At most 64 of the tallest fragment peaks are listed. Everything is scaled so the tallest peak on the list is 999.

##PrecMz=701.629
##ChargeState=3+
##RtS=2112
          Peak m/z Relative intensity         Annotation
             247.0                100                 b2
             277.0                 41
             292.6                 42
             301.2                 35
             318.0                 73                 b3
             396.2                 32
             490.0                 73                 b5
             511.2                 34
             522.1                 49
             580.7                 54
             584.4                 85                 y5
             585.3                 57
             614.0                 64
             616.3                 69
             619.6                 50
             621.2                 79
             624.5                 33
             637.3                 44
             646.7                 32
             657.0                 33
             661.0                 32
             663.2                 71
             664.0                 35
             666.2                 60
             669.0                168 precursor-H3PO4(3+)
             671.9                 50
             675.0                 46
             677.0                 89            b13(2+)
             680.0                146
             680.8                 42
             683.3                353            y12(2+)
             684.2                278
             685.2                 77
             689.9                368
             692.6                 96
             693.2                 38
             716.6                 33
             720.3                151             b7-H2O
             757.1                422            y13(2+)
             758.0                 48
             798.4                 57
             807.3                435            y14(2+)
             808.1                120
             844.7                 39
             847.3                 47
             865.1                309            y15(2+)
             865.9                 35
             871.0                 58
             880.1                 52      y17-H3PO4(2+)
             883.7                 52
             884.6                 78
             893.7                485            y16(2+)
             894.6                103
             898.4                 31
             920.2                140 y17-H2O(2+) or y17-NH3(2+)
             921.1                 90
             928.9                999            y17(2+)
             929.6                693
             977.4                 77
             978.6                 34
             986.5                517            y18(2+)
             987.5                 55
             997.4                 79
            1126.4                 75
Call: MDAGDTFPATEESS(+79.97)PPKSR, 70% or MDAGDTFPATEES(+79.97)SPPKSR, 20% or MDAGDTFPAT(+79.97)EESSPPKSR, 5%
The site of the modification is ambiguous.
From protein: Histone-lysine N-methyltransferase SETD2 (Setd2, E9Q5F9) | Position in protein: 119-137 | Species: Mus musculus

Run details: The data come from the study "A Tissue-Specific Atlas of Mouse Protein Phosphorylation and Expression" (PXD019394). The sample is from Mus musculus. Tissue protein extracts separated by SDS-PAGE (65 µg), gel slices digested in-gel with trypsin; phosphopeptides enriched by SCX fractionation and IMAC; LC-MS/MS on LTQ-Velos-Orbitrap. Proteins were proteolysed with trypsin. The spectra were recorded with CID fragmentation. Fragment masses are of low resolution, good to about 0.5 m/z.